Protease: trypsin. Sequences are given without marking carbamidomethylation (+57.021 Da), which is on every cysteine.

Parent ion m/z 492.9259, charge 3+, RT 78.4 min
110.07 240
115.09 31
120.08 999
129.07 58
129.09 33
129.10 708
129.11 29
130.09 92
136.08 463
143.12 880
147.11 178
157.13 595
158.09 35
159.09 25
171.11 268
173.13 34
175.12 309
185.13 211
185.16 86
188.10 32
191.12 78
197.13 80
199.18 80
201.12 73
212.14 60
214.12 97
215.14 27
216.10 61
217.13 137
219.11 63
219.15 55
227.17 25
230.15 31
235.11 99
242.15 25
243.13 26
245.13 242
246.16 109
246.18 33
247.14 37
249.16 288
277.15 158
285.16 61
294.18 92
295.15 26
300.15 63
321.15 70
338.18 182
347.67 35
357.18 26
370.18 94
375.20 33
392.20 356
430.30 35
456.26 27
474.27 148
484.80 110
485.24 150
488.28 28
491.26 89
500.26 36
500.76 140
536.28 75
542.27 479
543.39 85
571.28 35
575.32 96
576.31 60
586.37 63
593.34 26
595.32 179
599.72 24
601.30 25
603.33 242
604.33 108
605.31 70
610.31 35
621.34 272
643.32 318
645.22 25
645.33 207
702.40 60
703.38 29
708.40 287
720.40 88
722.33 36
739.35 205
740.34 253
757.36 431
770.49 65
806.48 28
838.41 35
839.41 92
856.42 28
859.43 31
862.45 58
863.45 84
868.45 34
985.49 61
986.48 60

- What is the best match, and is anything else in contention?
  KTPFFVNTGFYR - almost certain

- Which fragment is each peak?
  y1 = 175.12 | y2 = 338.18 | y3 = 485.24 | y3++ = 243.13 | y4 = 542.27 | y5 = 643.32 | y6 = 757.36 | y7 = 856.42 | b2 = 230.15 | b4 = 474.27 | b5 = 621.34 | b6 = 720.40 | y1-NH3 = 158.09 | y2-NH3 = 321.15 | y6-H2O = 739.35 | y6-NH3 = 740.34 | y6-H2O++ = 370.18 | y7-H2O = 838.41 | y7-NH3 = 839.41 | y8-H2O = 985.49 | y8-NH3 = 986.48 | b2-H2O = 212.14 | b4-H2O = 456.26 | b5-H2O = 603.33 | b6-H2O = 702.40 | b6-NH3 = 703.38 | int PFF = 392.20 | int PFFV = 491.26 | int PFFVN = 605.31 | immonium F = 120.08 | immonium R = 129.11 | immonium Y = 136.08

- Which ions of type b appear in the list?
  b2, b4, b5 and b6.